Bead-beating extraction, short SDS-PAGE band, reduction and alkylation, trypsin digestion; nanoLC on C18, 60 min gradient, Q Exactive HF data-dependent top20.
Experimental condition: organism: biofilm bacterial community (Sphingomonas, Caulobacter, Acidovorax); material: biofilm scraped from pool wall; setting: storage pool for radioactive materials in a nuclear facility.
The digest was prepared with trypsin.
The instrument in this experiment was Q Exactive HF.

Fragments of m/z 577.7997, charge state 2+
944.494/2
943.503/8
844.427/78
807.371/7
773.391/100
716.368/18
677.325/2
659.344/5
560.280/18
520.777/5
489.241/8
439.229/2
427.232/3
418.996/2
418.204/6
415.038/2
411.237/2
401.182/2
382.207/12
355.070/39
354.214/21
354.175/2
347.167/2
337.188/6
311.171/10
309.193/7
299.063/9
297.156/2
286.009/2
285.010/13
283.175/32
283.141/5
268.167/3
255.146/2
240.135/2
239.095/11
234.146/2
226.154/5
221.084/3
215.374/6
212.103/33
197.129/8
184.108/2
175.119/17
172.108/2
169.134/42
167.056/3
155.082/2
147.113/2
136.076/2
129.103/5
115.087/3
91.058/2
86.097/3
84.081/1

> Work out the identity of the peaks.
y1 +R	175.12
y3 +GD	347.17
y4 +A	418.20
y5 +A	489.24
y6 +A	560.28
y7 +V	659.34
y8 +G	716.37
y9 +G	773.39
y10 +A	844.43
y11 +V	943.50
y12++ +P	520.78
b3 +GGP	212.10
b4 +V	311.17
b5 +A	382.21
b6 +G	439.23
y4-NH3	401.18
a3	184.11
a4	283.18
a5	354.21
a6	411.24
int GP	155.08
int PV-CO	169.13
int PV	197.13
int PVA	268.17

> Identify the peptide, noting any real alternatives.
- GGPVAGGVAAAGDR [99%]

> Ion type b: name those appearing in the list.
b3, b4, b5 and b6.

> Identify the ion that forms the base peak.
At m/z 773.391 the ion is y9, which denotes the last 9 residues (GGVAAAGDR), charge 1+.

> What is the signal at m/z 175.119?
The identity of the m/z 175.119 peak is y1: the last residue (R), charge 1+.

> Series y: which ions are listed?
y1, y3, y4, y5, y6, y7, y8, y9, y10, y11 and y12.